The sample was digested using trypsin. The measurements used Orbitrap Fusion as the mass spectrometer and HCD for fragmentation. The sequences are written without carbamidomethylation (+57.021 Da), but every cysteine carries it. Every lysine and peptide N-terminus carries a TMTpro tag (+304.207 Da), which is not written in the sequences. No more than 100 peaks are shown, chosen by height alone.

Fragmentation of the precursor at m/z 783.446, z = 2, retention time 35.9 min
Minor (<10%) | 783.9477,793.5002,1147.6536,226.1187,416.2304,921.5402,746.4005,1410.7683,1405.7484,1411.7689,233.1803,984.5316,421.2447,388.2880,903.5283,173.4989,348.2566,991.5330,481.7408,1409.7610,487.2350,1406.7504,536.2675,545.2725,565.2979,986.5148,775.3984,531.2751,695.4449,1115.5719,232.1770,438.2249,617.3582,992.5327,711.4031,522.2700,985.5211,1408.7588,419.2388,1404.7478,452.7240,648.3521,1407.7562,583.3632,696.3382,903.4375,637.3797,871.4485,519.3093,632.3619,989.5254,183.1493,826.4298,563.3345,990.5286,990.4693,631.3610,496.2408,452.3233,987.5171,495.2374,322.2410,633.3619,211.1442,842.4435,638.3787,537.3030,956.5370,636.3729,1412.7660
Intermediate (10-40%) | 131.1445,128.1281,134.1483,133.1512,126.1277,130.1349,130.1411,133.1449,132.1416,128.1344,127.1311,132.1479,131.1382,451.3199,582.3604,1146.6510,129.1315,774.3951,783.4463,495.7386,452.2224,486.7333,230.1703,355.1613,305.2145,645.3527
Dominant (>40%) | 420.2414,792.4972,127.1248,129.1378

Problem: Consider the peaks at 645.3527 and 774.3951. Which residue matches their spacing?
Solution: Peak-to-peak difference 129.0424; matches glutamate (E), residue mass 129.0426.

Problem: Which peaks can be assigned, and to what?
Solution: reporter 126.1277, reporter 127.1248, reporter 127.1311, reporter 128.1281, reporter 128.1344, reporter 129.1315, reporter 129.1378, reporter 130.1349, reporter 130.1411, reporter 131.1382, reporter 131.1445, reporter 132.1416, reporter 132.1479, reporter 133.1449, reporter 133.1512, reporter 134.1483, internal-PI-CO 183.1493, internal-PI 211.1442, internal-PQ 226.1187, cleaved tag 305.2145, internal-PQE 355.1613, b1 420.2414, b1 iso1 421.2447, y1 451.3199, y1 iso1 452.3233, internal-PQEPI 565.2979, y2 582.3604, y2 iso1 583.3632, a3 617.3582, b3 645.3527, y3 695.4449, internal-PQEPIM 696.3382, a4 746.4005, b4 774.3951, b4 iso1 775.3984, prec++ 783.4463, prec++ iso1 783.9477, y4 792.4972, y4 iso1 793.5002, b5 871.4485, y5-H2O 903.5283, y5 921.5402, a6 956.5370, b6 984.5316, b7 1115.5719, y7 1146.6510, y7 iso1 1147.6536

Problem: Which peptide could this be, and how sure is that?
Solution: DPQEPIMK
P(correct): 99%

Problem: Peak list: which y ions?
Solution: y1, y2, y3, y4, y5 and y7.